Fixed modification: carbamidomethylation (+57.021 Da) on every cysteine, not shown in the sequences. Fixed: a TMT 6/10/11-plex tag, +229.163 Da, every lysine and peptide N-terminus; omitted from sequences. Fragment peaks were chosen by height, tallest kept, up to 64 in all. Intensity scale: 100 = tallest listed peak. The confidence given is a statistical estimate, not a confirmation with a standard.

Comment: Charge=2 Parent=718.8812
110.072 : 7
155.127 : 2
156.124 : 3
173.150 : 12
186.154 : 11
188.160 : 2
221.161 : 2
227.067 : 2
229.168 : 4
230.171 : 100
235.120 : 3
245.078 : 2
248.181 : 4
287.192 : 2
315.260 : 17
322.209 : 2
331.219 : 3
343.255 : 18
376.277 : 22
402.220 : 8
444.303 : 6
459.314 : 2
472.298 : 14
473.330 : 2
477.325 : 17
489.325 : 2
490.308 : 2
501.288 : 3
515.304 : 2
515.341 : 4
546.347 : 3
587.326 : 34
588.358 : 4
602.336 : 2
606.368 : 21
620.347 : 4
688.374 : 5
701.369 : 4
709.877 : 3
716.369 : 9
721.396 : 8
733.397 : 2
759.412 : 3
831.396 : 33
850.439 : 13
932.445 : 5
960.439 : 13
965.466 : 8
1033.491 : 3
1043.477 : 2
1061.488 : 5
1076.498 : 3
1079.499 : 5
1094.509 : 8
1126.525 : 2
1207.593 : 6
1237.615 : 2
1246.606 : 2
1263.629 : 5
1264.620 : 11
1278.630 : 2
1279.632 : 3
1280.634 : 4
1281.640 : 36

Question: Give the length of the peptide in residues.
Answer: Residue count: 8.

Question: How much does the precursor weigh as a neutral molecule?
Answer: By the relation M = (m/z − 1.00728) × 2, M is 1435.748 Da.

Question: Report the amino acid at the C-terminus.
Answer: K, lysine.

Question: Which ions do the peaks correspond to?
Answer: 376.28 y(1); 477.33 y(2); 606.37 y(3); 721.40 y(4); 965.47 y(6); 1094.51 y(7); 343.26 b(1); 472.30 b(2); 716.37 b(4); 831.40 b(5); 960.44 b(6); 1061.49 b(7); 459.31 y(2)-H2O; 588.36 y(3)-H2O; 1076.50 y(7)-H2O; 1043.48 b(7)-H2O; 315.26 a(1); 444.30 a(2); 688.37 a(4); 932.45 a(6); 1033.49 a(7); 709.88 precursor-H2O^2; 230.17 whole tag

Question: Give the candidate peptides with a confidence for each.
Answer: LEEDDQ(deam)TK
ID confidence: probable
Alternative assignments: LEDEDQ(deam)TK [outside chance]

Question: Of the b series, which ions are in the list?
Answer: b1, b2, b4, b5, b6 and b7.

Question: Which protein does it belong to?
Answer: YEATS domain-containing protein 4 (Yeats4, Q9CR11), residues 218 to 225.